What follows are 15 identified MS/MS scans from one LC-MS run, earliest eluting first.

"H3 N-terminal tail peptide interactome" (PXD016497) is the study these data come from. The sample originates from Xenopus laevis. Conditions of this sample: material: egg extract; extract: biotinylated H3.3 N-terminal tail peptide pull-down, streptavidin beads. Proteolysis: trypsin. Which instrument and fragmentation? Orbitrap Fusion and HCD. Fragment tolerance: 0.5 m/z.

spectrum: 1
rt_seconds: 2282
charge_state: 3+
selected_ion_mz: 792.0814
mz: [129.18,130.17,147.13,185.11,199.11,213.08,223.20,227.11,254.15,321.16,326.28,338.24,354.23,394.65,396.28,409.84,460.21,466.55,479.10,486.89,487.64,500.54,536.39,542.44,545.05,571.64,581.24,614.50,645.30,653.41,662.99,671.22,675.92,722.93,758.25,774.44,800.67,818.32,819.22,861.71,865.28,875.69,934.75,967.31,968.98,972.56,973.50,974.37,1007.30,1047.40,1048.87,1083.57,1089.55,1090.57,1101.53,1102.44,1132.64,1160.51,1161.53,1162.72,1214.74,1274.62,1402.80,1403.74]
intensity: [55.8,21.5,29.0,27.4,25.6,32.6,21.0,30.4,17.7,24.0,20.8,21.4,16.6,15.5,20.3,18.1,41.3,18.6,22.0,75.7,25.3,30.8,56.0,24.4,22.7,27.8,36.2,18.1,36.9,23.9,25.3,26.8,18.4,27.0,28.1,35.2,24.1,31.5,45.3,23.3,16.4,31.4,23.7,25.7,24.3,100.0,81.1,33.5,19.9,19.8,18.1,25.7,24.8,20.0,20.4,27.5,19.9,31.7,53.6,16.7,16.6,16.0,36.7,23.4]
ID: VREAQSFISAAIEPETGKPSEK (0.99)
Fragment assignments: y1 = 147.13, b7^2 = 409.84, y4 = 460.21, b8^2 = 466.55, y9^2 = 486.89, b11^2 = 581.24, y6 = 645.30, b6-H2O = 653.41, b6 = 671.22, b7 = 818.32, b16^2 = 865.28, y8 = 875.69, y9 = 972.56, y10-H2O = 1083.57, b10 = 1089.55, b10 M+1 = 1090.57, y10 = 1101.53, b11 = 1160.51, y11 = 1214.74, b13 = 1402.80, b13 M+1 = 1403.74

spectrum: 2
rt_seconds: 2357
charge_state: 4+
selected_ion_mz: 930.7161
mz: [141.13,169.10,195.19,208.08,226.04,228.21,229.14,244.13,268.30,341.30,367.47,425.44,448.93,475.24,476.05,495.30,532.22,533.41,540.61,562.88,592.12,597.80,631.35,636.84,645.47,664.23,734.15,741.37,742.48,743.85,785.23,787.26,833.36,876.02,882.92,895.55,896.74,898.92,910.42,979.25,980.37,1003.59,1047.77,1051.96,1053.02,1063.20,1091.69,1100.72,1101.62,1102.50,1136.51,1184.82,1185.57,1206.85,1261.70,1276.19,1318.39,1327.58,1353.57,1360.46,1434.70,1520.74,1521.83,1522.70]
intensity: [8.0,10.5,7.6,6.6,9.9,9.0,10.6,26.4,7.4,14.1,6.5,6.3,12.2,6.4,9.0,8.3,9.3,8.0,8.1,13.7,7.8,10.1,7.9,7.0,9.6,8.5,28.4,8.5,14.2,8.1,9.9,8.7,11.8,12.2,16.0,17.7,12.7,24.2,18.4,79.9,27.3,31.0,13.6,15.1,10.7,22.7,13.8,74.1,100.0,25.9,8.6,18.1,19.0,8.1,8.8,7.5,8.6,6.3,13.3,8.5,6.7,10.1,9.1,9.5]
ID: TSSKQPPAVVQASAPAPPPPAAVSDSGSSTSDYKPDPK (0.90)
Fragment assignments: y2 = 244.13, b9^2 = 448.93, y8^2 = 475.24, b5 = 532.22, b12^2 = 597.80, y22^3 = 734.15, y14^2 = 742.48, y20^2 = 1003.59, y21^2 = 1051.96, y22-H2O^2 = 1091.69, y22^2 = 1100.72, y23^2 = 1136.51, y24^2 = 1184.82, b16 = 1520.74, b16 M+1 = 1521.83

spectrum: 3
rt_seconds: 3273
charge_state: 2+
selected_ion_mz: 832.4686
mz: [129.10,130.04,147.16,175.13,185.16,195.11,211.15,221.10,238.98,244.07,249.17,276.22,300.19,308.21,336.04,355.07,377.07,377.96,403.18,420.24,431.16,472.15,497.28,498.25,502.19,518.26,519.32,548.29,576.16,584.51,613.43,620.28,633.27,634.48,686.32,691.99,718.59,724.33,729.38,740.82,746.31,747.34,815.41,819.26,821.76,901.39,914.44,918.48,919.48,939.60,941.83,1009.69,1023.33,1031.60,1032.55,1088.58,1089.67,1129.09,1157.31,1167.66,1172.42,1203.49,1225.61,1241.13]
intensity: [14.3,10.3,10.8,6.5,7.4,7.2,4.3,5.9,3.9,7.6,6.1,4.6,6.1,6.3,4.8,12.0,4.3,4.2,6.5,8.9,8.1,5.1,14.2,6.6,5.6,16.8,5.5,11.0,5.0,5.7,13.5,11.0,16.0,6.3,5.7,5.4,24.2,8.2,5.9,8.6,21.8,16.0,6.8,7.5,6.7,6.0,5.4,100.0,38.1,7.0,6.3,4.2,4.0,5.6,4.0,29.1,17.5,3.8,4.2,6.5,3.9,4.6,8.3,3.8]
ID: IDPLHGLPPGAVPPGAR (0.99)
Fragment assignments: y1 = 175.13, b2-H2O = 211.15, b3-H2O = 308.21, y5 = 497.28, a5 = 548.29, b5 = 576.16, y13^2 = 613.43, b6 = 633.27, y15^2 = 718.59, y8 = 724.33, b7-NH3 = 729.38, b7 = 746.31, a8 = 815.41, y10-NH3 = 901.39, y10 = 918.48, y10 M+1 = 919.48, y11 = 1031.60, y11 M+1 = 1032.55, y12 = 1088.58, y12 M+1 = 1089.67, b12 = 1167.66, y13 = 1225.61

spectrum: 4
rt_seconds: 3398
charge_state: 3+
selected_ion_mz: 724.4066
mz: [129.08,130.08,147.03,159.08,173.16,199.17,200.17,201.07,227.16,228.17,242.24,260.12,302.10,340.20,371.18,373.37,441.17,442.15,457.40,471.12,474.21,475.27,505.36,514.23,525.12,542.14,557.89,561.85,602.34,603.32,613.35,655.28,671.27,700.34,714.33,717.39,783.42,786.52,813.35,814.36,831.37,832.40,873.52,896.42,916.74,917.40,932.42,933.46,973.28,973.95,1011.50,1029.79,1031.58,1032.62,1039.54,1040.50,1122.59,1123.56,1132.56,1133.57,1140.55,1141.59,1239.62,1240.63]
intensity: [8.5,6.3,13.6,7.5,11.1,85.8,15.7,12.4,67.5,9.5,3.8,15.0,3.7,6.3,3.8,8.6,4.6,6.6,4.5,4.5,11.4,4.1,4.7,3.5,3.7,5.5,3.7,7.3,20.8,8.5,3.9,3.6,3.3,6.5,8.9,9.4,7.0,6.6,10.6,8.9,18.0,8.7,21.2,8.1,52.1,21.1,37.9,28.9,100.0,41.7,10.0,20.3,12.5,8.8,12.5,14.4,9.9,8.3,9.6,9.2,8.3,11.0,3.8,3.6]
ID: ILLSGGRDGAVTVTNDGATILK (0.99)
Fragment assignments: y1-H2O = 129.08, y1 = 147.03, a2 = 199.17, b2 = 227.16, y2 = 260.12, b3 = 340.20, y4 = 474.21, y4 M+1 = 475.27, b12-H2O^2 = 561.85, y6 = 602.34, y6 M+1 = 603.32, y7-NH3 = 700.34, y7 = 717.39, y8-H2O = 813.35, y8 = 831.37, y8 M+1 = 832.40, y19^2 = 916.74, y9 = 932.42, y9 M+1 = 933.46, y20^2 = 973.28, y21^2 = 1029.79, y10 = 1031.58, y10 M+1 = 1032.62, b11 = 1039.54, b12-H2O = 1122.59, b12-H2O M+1 = 1123.56, y11 = 1132.56, b12 = 1140.55, b13 = 1239.62, b13 M+1 = 1240.63

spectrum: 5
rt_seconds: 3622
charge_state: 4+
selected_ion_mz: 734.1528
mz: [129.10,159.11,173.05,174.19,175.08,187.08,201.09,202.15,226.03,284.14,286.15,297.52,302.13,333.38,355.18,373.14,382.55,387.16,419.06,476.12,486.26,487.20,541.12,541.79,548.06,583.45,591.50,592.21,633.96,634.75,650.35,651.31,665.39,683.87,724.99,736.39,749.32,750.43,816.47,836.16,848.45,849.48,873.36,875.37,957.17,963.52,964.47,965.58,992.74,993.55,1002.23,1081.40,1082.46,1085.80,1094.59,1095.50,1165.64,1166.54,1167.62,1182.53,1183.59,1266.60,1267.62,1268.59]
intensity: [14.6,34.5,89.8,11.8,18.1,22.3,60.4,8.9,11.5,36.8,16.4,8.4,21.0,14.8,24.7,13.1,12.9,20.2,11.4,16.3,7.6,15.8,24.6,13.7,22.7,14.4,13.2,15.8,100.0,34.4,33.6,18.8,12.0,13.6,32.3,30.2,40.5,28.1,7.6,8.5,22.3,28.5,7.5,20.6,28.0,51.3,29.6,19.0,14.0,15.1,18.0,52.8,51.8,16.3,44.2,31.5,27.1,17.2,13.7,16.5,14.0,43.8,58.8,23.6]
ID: RIPVQAVWAGWGHASENPKLPELLHK (0.90)
Fragment assignments: a1 or y1-H2O = 129.10, imm W = 159.11, y2 = 284.14, b6^2 = 333.38, b8^2 = 476.12, b6 = 665.39, y6 = 736.39, y7 = 849.48, b16^2 = 873.36, y17^2 = 957.17, y18^2 = 992.74, a9 = 993.55, y19^2 = 1085.80

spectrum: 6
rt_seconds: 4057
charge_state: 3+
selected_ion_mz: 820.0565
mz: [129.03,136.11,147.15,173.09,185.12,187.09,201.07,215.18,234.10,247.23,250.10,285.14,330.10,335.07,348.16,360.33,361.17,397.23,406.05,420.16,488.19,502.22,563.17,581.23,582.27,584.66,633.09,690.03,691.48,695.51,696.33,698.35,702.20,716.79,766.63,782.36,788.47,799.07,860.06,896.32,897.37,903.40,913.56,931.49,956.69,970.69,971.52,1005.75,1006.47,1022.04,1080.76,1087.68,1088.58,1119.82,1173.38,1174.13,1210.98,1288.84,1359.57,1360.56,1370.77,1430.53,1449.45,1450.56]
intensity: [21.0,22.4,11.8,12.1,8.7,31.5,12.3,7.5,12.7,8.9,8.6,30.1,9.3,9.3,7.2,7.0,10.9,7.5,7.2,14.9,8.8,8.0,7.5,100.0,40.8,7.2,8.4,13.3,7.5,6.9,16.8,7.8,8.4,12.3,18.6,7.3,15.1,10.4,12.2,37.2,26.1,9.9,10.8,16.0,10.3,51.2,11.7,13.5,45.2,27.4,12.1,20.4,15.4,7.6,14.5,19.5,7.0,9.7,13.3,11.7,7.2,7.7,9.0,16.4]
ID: LGNYAGAVRDCEEAISIDPSYSK (0.99)
Fragment assignments: y1-H2O = 129.03, imm Y = 136.11, y1 = 147.15, y2 = 234.10, b3 = 285.14, y3 = 397.23, a4 = 420.16, b5-NH3 = 502.22, y5-H2O = 563.17, y5 = 581.23, y5 M+1 = 582.27, b13^2 = 690.03, y6 = 696.33, b14-NH3^2 or b14-H2O^2 = 716.79, y8 = 896.32, y8 M+1 = 897.37, y18^2 = 970.69, y19^2 = 1006.47, y20^2 = 1087.68, y22^2 = 1173.38

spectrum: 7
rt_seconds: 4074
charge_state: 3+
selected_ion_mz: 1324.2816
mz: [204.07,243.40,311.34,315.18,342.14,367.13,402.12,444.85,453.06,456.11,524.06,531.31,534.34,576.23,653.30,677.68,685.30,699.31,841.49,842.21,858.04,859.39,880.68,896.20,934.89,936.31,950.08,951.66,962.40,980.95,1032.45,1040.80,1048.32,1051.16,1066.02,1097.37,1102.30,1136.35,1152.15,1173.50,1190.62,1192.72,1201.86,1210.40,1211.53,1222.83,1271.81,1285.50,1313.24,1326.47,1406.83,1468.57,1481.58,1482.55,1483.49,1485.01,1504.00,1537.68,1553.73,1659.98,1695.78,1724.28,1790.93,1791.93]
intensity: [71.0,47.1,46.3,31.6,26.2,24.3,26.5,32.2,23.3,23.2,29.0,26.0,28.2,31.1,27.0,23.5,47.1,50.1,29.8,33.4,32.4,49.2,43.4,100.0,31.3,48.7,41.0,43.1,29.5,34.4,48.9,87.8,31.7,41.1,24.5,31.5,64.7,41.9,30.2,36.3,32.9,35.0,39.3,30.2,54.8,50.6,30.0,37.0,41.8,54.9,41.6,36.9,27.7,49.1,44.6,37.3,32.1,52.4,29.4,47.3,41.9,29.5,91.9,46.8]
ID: AEESNKPDEPQEQPDTAAAATPAAAAEEEAAQVEITYK (0.90)
Fragment assignments: b5 = 531.31, y5 = 653.30, b12^2 = 677.68, y7 = 880.68, y17^2 = 896.20, y8 = 951.66, b20^2 = 1040.80, b10 = 1097.37, b13 = 1482.55, b13 M+1 = 1483.49, b33^2 = 1659.98, b34^2 = 1724.28, y17 = 1790.93, y17 M+1 = 1791.93

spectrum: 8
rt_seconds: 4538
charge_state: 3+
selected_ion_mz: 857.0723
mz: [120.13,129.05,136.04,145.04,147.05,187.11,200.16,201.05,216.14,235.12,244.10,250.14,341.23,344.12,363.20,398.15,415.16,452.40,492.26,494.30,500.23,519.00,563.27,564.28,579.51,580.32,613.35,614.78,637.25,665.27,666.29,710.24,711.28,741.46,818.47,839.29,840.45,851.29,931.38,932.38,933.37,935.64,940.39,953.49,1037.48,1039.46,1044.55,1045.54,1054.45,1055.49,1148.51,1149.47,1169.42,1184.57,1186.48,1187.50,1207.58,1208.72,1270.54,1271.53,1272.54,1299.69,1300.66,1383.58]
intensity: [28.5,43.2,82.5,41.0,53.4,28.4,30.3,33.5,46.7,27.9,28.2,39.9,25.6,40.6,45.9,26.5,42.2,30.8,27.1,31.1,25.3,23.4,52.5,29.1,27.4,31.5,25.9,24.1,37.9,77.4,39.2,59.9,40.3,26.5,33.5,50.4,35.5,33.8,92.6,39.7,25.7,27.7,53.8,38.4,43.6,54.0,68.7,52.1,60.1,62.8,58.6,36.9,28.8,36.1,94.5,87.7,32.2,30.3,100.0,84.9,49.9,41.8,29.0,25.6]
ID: SGAQAIHPGYGFLSENTEFAELCK (0.99)
Fragment assignments: imm F = 120.13, y1-H2O = 129.05, imm Y = 136.04, b2 = 145.04, y1 = 147.05, b3 = 216.14, y2 = 250.14, b4 = 344.12, y3 = 363.20, b5-NH3 = 398.15, b5 = 415.16, y4 = 492.26, a6 = 500.23, y5 = 563.27, b7 = 665.27, b7 M+1 = 666.29, y6 = 710.24, y7 = 839.29, prec-H2O^3 = 851.29, y8 = 940.39, b11 or b20^2 = 1039.46, y9 = 1054.45, b12 = 1186.48, b12 M+1 = 1187.50, y11 = 1270.54, y11 M+1 = 1271.53, b13 = 1299.69, b13 M+1 = 1300.66, y12 = 1383.58

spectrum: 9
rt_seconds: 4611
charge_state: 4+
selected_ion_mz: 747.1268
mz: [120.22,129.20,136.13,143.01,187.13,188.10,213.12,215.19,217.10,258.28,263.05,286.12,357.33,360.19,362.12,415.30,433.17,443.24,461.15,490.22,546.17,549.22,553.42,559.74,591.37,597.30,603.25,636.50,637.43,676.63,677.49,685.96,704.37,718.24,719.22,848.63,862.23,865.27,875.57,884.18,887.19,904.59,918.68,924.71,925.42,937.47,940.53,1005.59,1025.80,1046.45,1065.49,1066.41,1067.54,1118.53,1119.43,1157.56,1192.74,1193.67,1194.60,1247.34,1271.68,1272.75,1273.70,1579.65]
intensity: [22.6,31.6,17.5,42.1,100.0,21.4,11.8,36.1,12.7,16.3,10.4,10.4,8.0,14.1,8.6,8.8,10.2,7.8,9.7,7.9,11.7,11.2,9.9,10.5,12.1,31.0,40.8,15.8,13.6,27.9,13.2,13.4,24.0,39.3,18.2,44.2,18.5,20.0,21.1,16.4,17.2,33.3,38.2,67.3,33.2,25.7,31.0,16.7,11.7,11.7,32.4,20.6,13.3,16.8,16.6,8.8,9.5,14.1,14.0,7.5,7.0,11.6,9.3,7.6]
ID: TLFVRGLSEDTTEETLKEAFDGSVNAR (0.99)
Fragment assignments: imm F = 120.22, a2 = 187.13, b2 = 215.19, y3 = 360.19, b3 = 362.12, y8^2 or a4 = 433.17, b4-H2O = 443.24, b4 = 461.15, y5 = 546.17, b10^2 = 559.74, y11^2 = 597.30, y6 = 603.25, y13^2 = 704.37, y7 = 718.24, y7 M+1 = 719.22, y8 = 865.27, y24^3 or y16-NH3^2 = 875.57, y16^2 = 884.18, y25^3 = 924.71, y17-H2O^2 = 925.42, b18^2 = 1025.80, y10 = 1065.49, y10 M+1 = 1066.41, b10 = 1118.53, y11 = 1193.67

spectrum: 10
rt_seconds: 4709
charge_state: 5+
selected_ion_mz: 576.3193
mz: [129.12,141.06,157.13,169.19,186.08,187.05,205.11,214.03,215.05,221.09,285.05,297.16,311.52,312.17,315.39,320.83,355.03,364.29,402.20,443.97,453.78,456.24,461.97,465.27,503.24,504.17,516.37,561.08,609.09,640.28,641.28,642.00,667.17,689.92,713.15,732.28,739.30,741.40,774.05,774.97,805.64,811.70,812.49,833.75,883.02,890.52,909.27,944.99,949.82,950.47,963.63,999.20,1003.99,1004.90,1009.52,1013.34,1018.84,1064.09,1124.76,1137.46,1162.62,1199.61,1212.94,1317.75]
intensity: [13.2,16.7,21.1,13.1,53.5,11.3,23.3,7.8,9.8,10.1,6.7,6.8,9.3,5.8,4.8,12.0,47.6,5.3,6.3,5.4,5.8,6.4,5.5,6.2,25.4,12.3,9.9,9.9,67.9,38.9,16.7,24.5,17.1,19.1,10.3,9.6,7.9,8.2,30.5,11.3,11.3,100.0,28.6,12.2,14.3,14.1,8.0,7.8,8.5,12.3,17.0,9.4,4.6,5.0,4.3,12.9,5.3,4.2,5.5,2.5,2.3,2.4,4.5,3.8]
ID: NVTMPAVFRAPIRPDIVNFVHTNLR (0.90)
Fragment assignments: y1-H2O = 157.13, a2 = 186.08, b2 = 214.03, b3-H2O = 297.16, b3 = 315.39, y5^2 = 320.83, y3 = 402.20, y7^2 = 443.97, y4 = 503.24, y5 = 640.28, y5 M+1 = 641.28, y12^2 = 713.15, y6 = 739.30, y21^3 = 811.70, b15^2 = 833.75, y17^2 = 1009.52

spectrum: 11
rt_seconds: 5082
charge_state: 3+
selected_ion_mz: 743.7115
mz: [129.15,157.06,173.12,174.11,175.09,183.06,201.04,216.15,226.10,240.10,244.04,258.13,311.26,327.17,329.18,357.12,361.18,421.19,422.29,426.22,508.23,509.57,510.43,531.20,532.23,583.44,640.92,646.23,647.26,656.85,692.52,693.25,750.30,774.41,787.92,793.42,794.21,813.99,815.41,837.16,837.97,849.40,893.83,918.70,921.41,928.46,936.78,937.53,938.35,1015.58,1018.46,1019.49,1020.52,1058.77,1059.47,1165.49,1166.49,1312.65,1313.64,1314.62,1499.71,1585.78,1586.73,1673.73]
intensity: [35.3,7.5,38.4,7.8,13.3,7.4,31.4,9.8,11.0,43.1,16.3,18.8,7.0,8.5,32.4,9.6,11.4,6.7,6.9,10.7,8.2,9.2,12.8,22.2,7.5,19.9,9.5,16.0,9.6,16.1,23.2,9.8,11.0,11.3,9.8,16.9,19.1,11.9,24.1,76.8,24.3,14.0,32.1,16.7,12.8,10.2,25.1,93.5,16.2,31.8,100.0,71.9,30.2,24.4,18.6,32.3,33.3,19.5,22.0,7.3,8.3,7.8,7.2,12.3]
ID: LSGVSLSSDAFFPFKDNLER (0.99)
Fragment assignments: y1-H2O = 157.06, a2 = 173.12, y1 = 175.09, b2-H2O = 183.06, b2 = 201.04, b3-H2O = 240.10, b3 = 258.13, a4 = 329.18, b4 = 357.12, b5-H2O = 426.22, y4 = 531.20, y4 M+1 = 532.23, y9^2 = 583.44, y5 = 646.23, y10^2 = 656.85, y11^2 = 692.52, y12^2 = 750.30, y6 = 774.41, y13^2 = 793.42, y14^2 = 837.16, y15^2 = 893.83, y7 = 921.41, y16^2 = 936.78, y8 = 1018.46, y8 M+1 = 1019.49, y19^2 = 1058.77, y9 = 1165.49, y10 = 1312.65, y13 = 1585.78, y13 M+1 = 1586.73

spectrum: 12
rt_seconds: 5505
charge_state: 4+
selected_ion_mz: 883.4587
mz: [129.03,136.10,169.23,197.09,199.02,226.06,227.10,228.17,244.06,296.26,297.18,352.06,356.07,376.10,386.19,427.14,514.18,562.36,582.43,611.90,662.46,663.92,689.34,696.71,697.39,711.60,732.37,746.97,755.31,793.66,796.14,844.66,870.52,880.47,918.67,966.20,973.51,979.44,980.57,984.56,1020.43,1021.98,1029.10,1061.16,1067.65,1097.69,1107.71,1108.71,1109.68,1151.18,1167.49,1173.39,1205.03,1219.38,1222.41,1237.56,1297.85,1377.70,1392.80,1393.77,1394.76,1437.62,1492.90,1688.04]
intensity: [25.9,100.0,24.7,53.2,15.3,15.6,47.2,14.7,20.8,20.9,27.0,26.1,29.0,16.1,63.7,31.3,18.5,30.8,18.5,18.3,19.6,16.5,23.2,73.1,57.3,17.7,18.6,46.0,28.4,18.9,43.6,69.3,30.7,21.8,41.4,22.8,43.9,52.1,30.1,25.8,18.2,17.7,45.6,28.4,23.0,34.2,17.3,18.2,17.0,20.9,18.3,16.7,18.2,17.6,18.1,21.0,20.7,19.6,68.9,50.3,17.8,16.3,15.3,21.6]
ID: MGYPEEAPYDAIHVGAAAPVVPQALIDQLKPGGR (0.90)
Fragment assignments: imm Y = 136.10, b3 = 352.06, y4 = 386.19, y5 = 514.18, y13^2 = 697.39, y22^3 = 732.37, y7 = 755.31, y24^3 = 793.66, y15^2 = 796.14, y16^2 = 844.66, y8 = 870.52, y17^2 or y26-H2O^3 = 880.47, y27^3 = 918.67, y20^2 = 979.44, b9-H2O or b20^2 = 1020.43, y21^2 = 1029.10, b21-H2O^2 = 1061.16, y22^2 = 1097.69, y27^2 = 1377.70, y13 = 1392.80, y13 M+1 = 1393.77, y16 = 1688.04

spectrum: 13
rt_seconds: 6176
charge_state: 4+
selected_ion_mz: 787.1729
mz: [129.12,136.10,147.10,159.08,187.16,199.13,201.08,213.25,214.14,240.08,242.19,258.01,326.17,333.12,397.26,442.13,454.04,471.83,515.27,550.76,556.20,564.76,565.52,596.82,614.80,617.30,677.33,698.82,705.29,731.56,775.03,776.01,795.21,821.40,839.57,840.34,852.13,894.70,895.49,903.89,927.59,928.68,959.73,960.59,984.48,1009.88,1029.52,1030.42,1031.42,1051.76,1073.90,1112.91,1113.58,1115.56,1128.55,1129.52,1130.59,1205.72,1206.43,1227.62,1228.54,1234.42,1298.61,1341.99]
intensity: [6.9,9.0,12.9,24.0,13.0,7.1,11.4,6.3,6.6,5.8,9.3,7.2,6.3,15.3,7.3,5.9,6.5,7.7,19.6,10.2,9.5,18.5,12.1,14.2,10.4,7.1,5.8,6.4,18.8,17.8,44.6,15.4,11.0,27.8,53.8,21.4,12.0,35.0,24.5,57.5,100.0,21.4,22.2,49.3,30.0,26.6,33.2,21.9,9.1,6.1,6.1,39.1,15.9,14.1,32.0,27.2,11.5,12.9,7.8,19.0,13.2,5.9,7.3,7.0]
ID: SVYAHFPINVVIQESGSLVEIRNFLGEK (0.90)
Fragment assignments: y1-H2O = 129.12, imm Y = 136.10, y1 = 147.10, a2 = 159.08, b2 = 187.16, y2-H2O = 258.01, y3 = 333.12, b9^2 = 515.27, b10^2 = 564.76, b11^2 = 614.80, a6 = 677.33, b6 = 705.29, y13^2 = 731.56, y14^2 = 775.03, y15^2 = 839.57, b23^3 = 852.13, y16^2 = 903.89, y18^2 = 1009.88, b9 = 1029.52, b9 M+1 = 1030.42, b10 = 1128.55, b10 M+1 = 1129.52, b11 = 1227.62, b11 M+1 = 1228.54

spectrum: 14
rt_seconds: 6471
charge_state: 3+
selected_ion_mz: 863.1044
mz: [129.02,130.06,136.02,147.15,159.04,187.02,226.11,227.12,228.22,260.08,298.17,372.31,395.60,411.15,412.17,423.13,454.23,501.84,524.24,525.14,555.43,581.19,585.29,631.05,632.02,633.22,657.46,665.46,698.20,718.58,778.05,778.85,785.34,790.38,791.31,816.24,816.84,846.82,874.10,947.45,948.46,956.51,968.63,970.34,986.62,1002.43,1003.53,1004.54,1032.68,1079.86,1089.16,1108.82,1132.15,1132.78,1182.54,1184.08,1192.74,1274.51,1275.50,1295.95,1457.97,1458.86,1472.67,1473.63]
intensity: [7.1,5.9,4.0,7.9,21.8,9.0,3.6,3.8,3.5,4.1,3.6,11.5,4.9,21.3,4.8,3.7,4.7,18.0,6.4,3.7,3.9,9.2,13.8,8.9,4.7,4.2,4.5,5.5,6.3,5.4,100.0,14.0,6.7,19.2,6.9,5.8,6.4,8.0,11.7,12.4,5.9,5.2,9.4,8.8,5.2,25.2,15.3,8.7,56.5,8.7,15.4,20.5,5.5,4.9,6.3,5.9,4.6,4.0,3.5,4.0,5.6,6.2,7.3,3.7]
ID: [-17.0265]-QIWLGLFDDRSSAIPDFRDPQK (0.99)
Fragment assignments: y1-H2O = 129.02, y1 = 147.15, imm W = 159.04, y3^2 = 187.02, y3 = 372.31, b3 = 411.15, b3 M+1 = 412.17, y8^2 = 501.84, b4 = 524.24, b5 = 581.19, y6 = 790.38, y6 M+1 = 791.31, y14^2 = 816.84, y15^2 = 874.10, y16^2 = 947.45, b8 = 956.51, y8 = 1002.43, y8 M+1 = 1003.53, y18^2 = 1032.68, y19^2 = 1089.16, b19^2 = 1108.82, y20^2 = 1182.54, b13 = 1472.67, b13 M+1 = 1473.63

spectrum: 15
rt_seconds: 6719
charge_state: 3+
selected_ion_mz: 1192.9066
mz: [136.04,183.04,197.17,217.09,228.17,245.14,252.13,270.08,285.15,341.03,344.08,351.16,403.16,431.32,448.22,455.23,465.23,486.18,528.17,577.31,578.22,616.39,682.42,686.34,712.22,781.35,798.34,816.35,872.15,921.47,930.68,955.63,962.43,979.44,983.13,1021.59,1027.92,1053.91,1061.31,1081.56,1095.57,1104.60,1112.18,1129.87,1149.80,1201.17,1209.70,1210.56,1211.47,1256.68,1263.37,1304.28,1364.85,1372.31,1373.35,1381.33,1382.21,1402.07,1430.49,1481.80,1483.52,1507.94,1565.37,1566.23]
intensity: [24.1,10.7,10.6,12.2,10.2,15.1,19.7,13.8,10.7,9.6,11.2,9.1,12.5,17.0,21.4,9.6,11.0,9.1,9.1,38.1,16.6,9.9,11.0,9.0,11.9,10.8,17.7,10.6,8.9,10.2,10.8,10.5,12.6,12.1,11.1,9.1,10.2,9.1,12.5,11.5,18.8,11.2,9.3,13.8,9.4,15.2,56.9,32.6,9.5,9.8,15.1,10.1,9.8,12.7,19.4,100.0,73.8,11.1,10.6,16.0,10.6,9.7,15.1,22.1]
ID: IGYNPATVPFVPISGWHGDNMLEASTNMPWFK (0.90)
Fragment assignments: imm Y = 136.04, b4 = 448.22, b5-NH3 = 528.17, y4 = 577.31, y4 M+1 = 578.22, b6 = 616.39, b8-H2O = 798.34, b8 = 816.35, y24^3 = 921.47, y18^2 = 1061.31, y9 = 1081.56, y19^2 = 1104.60, y21^2 = 1209.70, b12 = 1256.68, y24-H2O^2 = 1372.31, y24^2 = 1381.33, y25^2 = 1430.49, y28^2 = 1565.37